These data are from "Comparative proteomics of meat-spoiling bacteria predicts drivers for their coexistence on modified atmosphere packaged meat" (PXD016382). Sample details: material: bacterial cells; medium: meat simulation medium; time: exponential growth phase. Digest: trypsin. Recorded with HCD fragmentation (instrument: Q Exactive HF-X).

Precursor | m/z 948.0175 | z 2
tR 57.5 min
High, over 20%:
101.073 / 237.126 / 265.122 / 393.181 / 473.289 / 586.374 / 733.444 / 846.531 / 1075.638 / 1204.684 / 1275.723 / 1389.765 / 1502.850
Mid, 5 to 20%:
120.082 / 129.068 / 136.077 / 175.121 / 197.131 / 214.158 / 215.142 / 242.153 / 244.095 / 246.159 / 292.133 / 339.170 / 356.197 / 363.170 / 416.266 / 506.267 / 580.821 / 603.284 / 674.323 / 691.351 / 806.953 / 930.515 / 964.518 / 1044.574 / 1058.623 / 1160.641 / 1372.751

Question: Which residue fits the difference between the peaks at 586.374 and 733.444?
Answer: The interval measures 147.070 and matches phenylalanine (F), residue mass 147.068.

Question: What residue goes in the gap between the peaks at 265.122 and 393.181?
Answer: A residue mass of 128.059, that of glutamine (Q), matches the observed gap of 128.059.

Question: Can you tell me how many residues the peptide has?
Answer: The peptide is 17 residues long.

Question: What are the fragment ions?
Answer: 175.121 [y1 +R]; 246.159 [y2 +A]; 416.266 [y4 +GL]; 473.289 [y5 +G]; 586.374 [y6 +I]; 733.444 [y7 +F]; 846.531 [y8 +I]; 1075.638 [y10 +QT]; 1204.684 [y11 +E]; 1275.723 [y12 +A]; 1389.765 [y13 +N]; 1502.850 [y14 +L]; 265.122 [b2 +TY]; 393.181 [b3 +Q]; 506.267 [b4 +L]; 691.351 [b6 +NA]; 1372.751 [y13-17]; 806.953 [y15-18^2]; 603.284 [b5-17]; 674.323 [b6-17]; 237.126 [a2]; 197.131 [internal TI-18]; 214.158 [internal QL-28]; 215.142 [internal TI]; 242.153 [internal QL]; 292.133 [internal YQ]; 356.197 [internal QLN]; 101.073 [Imm-Q]; 120.082 [Imm-F]; 136.077 [Imm-Y]

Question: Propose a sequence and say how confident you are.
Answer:
#1 TYQLNAEQTIFIGGLAR | secure

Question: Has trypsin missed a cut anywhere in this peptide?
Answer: Missed cleavages: none.